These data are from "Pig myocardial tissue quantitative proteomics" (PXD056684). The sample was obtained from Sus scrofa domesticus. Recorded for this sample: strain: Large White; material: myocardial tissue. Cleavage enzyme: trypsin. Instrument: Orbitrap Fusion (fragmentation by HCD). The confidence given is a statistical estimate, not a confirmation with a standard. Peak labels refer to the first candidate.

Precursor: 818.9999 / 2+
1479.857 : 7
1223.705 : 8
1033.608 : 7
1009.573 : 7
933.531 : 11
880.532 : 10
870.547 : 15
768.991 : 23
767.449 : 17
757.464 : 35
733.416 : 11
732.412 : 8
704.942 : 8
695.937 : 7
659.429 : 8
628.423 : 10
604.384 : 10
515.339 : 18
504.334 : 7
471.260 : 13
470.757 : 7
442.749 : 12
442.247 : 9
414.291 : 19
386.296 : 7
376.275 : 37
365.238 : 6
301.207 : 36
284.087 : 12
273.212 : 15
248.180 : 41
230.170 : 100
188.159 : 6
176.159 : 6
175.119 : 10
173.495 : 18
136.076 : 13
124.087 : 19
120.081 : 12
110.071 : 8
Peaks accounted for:
y1 +K(tmt) 376.28
y2 +K(succ) 604.38
y3 +Y 767.45
y4 +I 880.53
y5 +E 1009.57
y7 +TL 1223.71
b1 +(tmt)-A 301.21
b2 +L 414.29
b3 +T 515.34
b4 +L 628.42
b5 +E 757.46
b6 +I 870.55
b7 +Y 1033.61
a1 273.21
a2 386.30
imm(Y) 136.08
cleaved tag 230.17
Putative peptide: (tmt)-ALTLEIYK(succ)K(tmt)
Confidence: very likely, 90%
Next best: n/a
PTMs: a TMT 6/10/11-plex tag on the N-terminus, succinylation on K8 and a TMT 6/10/11-plex tag on K9
Formula: C71[13C]8H131N13[15N]2O21
Error: -0.0 ppm
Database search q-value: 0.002
From protein: Creatine kinase M-type (CKM, Q5XLD3)
Location: 33-41
Taxon: Sus scrofa
Observed mass: 1635.985 Da
Stretches of unproven order: none